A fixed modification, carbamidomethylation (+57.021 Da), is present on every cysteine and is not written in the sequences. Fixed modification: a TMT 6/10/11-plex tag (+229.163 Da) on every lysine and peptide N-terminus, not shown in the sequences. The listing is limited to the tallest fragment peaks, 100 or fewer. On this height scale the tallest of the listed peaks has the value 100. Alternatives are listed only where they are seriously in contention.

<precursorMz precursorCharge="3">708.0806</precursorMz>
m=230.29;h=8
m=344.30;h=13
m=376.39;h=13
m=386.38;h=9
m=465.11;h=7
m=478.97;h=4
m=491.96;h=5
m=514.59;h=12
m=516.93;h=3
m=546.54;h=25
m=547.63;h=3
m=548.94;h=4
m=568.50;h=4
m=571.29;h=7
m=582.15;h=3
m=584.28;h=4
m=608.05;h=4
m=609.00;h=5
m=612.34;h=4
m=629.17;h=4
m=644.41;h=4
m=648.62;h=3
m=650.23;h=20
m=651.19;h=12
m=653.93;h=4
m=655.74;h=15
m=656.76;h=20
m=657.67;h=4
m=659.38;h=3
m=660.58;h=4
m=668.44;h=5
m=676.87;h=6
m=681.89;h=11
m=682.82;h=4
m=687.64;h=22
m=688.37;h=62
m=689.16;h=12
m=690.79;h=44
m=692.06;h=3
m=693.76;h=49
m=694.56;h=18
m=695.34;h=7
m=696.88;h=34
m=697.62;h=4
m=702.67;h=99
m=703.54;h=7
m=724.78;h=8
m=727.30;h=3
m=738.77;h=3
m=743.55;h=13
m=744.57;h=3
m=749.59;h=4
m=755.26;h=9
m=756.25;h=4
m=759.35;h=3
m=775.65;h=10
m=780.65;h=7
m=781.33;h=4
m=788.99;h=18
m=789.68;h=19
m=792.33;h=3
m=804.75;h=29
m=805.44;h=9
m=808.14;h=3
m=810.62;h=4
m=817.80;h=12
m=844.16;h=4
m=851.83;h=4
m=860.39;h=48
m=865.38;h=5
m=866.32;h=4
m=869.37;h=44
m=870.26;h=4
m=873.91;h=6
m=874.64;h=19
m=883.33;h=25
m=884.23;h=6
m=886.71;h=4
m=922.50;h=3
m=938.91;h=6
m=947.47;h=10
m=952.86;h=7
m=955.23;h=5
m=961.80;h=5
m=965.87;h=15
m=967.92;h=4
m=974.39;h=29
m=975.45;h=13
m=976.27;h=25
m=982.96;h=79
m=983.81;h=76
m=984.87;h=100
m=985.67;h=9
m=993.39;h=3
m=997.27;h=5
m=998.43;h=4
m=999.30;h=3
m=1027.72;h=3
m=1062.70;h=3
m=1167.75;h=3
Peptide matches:
- REVENVAITALEGLK and a sodium ion in place of a proton (+21.982 Da), position not fixed by the fragments, probability 90%
Protein: Creatine kinase S-type, mitochondrial (Ckmt2, Q6P8J7) | Location: 186-200 | Measured neutral mass: 2121.220 Da
Ion assignments:
y1: 376.39
y3: 546.54
y4: 697.62
y5: 810.62
y7: 982.96
y7++: 491.96
y11++: 690.79
y12++: 755.26
y13++: 804.75
y14++: 869.37
b1: 386.38
b4: 743.55
b7: 1027.72
b7++: 514.59
b12++: 788.99
b13++: 817.80
y3 13C: 547.63
b4 13C: 744.57

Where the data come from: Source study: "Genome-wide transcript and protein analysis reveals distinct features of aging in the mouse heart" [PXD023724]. The sample is from Mus musculus. Proteolytic enzyme: trypsin. Note that the data were acquired on Orbitrap Fusion with CID fragmentation. Fragment m/z values are accurate only to about 0.5.